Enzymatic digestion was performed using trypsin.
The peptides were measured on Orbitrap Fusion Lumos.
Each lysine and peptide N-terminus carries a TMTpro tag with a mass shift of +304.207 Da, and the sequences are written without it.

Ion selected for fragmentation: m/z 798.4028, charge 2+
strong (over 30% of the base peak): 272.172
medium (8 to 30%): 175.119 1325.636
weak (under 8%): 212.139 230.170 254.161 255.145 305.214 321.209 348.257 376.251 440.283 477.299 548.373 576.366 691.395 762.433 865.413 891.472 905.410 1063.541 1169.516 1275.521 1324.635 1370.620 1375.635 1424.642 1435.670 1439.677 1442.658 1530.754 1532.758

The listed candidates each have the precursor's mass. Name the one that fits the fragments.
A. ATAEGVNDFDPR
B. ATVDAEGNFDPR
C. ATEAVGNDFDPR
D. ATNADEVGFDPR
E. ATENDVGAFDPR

Answer: B

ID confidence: 99%
Identified fragments: 175.119 = y1 | 272.172 = y2 | 905.410 = y8 | 376.251 = b1 | 477.299 = b2 | 576.366 = b3 | 691.395 = b4 | 762.433 = b5 | 891.472 = b6 | 1324.635 = b10 | 254.161 = y2-H2O | 255.145 = y2-NH3 | 348.257 = a1 | 548.373 = a3 | 305.214 = tag ion